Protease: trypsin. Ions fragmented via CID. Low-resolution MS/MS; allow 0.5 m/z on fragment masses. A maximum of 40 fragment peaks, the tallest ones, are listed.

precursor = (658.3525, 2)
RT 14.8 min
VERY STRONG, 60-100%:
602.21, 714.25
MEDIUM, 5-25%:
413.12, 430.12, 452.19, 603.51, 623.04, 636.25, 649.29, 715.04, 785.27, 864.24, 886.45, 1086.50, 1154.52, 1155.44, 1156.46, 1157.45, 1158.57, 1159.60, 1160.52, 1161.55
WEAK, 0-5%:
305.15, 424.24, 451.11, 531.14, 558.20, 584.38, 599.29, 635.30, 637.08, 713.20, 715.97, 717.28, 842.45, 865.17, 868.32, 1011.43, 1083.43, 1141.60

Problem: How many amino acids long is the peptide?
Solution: It has 9 residues.

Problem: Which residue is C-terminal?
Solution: Residue: arginine (R).

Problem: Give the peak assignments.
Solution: y4 at 430.12; y5 at 531.14; y6 at 602.21; y7 at 717.28; y8 at 864.24; b1 at 452.19; b2 at 599.29; b3 at 714.25; b4 at 785.27; b5 at 886.45; b8 at 1141.60; y4-NH3 at 413.12; b5-H2O at 868.32; a1 at 424.24; p-H2O^2 at 649.29; y8 iso1 at 865.17

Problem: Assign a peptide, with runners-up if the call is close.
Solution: [iTRAQ8plex]-FFDATPTGR
Confidence in the match: 0.99

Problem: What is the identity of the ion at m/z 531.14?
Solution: The signal at m/z 531.14 corresponds to y5, namely the last 5 residues (TPTGR), charge 1+.

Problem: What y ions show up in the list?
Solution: y4, y5, y6, y7 and y8.